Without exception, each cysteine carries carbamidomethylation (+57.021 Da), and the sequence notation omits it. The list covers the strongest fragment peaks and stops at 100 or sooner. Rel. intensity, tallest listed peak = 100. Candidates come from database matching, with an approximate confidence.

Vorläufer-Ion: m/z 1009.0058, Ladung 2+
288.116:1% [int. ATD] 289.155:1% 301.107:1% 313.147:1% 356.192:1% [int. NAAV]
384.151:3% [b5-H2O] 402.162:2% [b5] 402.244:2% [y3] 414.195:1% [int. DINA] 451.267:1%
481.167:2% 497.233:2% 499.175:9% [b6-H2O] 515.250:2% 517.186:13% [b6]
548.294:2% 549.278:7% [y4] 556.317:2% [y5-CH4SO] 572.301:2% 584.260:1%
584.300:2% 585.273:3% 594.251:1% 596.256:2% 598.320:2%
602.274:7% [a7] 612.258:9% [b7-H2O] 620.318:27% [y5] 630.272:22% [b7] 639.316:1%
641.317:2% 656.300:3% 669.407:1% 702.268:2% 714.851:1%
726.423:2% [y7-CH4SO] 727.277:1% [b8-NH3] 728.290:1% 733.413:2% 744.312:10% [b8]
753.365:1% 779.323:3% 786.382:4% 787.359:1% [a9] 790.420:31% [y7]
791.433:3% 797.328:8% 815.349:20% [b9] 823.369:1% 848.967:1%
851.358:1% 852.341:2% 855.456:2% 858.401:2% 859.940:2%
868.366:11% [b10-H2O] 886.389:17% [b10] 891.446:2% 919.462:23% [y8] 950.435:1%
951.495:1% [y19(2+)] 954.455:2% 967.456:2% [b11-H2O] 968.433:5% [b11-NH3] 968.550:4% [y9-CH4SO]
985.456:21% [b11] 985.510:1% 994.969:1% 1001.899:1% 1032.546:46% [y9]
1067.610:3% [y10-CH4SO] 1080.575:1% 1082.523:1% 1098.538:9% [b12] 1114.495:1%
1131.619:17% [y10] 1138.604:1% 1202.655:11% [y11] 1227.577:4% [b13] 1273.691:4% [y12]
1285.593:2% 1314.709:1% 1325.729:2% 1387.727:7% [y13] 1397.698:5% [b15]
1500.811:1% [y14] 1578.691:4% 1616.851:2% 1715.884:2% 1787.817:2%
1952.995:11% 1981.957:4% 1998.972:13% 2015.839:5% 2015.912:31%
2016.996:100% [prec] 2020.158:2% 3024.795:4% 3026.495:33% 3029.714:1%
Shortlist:
1) DGGATDINAAVLEGIAM[Oxidation]LNR, probability 0.99
PTMs: oxidation on M17
Chemical formula: C83H141N25O31S
Precursor mass error: +1.2 ppm
Intensity explained: 70%
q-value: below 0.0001
Observed mass: 2015.997 Da
Residues the ladder does not order: G2-T5, G14-I15, L18-R20

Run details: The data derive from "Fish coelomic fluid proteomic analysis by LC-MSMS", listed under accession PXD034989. Digestion was done with trypsin. The measurements were made on timsTOF Pro.